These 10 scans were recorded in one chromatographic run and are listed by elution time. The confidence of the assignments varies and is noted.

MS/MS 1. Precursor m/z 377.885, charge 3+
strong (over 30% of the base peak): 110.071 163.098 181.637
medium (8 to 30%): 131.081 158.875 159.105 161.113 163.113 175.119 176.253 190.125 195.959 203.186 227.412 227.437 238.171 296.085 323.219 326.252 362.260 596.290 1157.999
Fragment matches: none
Call: unknown

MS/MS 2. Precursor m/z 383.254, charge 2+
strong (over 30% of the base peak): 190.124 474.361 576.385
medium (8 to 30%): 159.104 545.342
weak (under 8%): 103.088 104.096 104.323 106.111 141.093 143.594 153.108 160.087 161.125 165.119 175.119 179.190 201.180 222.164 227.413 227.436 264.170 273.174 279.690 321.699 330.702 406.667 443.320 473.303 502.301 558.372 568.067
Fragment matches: none
Call: no confident match

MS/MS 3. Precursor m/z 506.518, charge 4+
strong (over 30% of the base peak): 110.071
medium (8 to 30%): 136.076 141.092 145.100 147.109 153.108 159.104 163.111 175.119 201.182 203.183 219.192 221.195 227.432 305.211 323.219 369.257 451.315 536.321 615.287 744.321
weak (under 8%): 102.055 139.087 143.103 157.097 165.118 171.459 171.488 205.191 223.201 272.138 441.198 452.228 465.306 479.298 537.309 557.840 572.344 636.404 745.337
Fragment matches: 175.119: y1; 452.228: y3; 615.287: y4; 744.321: y5; 441.198: y6++; 369.257: b1++; 479.298: b3++; 536.321: b4++; 272.138: y2-NH3; 102.055: immonium E; 110.071: immonium H; 136.076: immonium Y; 305.211: cleaved tag
Call: [iTRAQ8plex]-K[iTRAQ8plex]GYNAHEYYNR (0.98)
Formula: C77[13C]14H135N25[15N]2O25
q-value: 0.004

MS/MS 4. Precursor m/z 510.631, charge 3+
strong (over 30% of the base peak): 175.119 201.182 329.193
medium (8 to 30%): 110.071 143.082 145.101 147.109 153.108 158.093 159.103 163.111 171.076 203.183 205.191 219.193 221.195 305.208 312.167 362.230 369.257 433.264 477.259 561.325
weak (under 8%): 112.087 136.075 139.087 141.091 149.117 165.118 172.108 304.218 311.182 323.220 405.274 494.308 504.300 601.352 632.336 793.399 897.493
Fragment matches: 175.119: y1; 329.193: y3; 793.399: y7; 369.257: b1++; 494.308: b3++; 601.352: b5++; 158.093: y1-NH3; 311.182: y3-H2O; 312.167: y3-NH3; 112.087: immonium R-NH3; 136.075: immonium Y
Call: [iTRAQ8plex]-K[iTRAQ8plex]YSVDPGR (0.45)

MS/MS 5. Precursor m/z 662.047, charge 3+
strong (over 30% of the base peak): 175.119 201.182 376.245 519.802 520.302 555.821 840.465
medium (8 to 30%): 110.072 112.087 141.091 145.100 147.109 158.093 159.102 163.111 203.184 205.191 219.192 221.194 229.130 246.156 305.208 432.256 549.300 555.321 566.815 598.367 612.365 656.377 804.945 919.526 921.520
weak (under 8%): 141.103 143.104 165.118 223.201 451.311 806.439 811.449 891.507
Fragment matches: none
Call: unidentified

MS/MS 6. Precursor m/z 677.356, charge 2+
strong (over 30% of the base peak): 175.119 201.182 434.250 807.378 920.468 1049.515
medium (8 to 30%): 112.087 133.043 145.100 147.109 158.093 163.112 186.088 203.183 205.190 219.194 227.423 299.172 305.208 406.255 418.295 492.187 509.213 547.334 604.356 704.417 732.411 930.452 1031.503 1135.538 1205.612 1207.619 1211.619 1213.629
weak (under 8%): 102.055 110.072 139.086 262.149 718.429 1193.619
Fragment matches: 175.119: y1; 262.149: y2; 509.213: y4; 807.378: y7; 920.468: y8; 434.250: b1; 547.334: b2; 604.356: b3; 732.411: b4; 158.093: y1-NH3; 492.187: y4-NH3; 406.255: a1; 704.417: a4; 102.055: immonium E; 112.087: immonium R-NH3; 133.043: immonium C(cam); 305.208: cleaved tag
Call: [iTRAQ8plex]-EIGQIC[Carbamidomethyl]SSR (0.95)
Formula: C48[13C]7H96N17[15N]O19S
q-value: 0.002

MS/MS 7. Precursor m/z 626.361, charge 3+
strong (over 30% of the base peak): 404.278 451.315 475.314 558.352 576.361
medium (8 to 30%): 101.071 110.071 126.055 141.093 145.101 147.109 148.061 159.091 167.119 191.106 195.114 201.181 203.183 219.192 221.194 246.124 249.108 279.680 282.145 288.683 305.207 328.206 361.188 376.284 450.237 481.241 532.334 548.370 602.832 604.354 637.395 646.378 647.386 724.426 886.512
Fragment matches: 451.315: y1; 637.395: y2; 724.426: y3; 602.832: y8++; 404.278: b1; 475.314: b2; 576.361: b3; 558.352: b3-H2O; 376.284: a1; 548.370: a3; 195.114: int PP; 282.145: int PPS; 481.241: int PPSAQ; 101.071: immonium Q; 159.091: immonium W
Call: [iTRAQ8plex]-VATPPPSAQSWK[iTRAQ8plex] (0.98)
Formula: C72[13C]14H137N21[15N]2O23
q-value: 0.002

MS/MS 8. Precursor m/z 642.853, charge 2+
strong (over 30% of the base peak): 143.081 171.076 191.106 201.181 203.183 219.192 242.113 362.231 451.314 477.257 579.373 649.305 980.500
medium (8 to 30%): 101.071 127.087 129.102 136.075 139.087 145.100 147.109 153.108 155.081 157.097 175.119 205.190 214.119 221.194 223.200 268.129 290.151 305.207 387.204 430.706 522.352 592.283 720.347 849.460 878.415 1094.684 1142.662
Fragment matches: 175.119: y1; 849.460: y8; 136.075: immonium Y
Call: [iTRAQ8plex]-MNLGVGAYR (0.50)

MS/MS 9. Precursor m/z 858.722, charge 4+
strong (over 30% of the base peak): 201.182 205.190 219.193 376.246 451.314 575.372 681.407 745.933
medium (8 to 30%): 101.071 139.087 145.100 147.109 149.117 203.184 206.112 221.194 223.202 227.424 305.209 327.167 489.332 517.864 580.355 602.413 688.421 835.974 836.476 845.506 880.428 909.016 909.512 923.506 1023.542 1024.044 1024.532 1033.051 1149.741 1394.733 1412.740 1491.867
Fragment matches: none
Call: unidentified

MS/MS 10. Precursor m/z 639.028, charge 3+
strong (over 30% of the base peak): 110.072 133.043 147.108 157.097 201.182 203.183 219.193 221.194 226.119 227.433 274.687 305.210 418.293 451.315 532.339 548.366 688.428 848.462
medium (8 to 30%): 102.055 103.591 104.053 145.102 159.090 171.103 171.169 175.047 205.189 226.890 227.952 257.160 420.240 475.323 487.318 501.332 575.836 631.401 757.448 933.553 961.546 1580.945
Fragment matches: 451.315: y1; 548.366: y2; 274.687: y2++; 418.293: b1; 532.339: b2; 631.401: b3; 688.428: b4; 848.462: b5; 961.546: b6; 133.043: immonium C(cam); 305.210: cleaved tag
Call: [iTRAQ8plex]-INVGC[Carbamidomethyl]IFC[Carbamidomethyl]VPK[iTRAQ8plex] (0.98)
Formula: C72[13C]14H143N21[15N]2O21S2
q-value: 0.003

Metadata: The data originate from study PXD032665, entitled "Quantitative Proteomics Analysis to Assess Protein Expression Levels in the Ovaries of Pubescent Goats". The origin of the sample is Capra hircus. Experimental condition: strain: Anhui white goat; material: ovary; itraq mix: prepubertal and pubertal ovaries. Proteolysis: trypsin. The mass spectrometer was Q Exactive HF.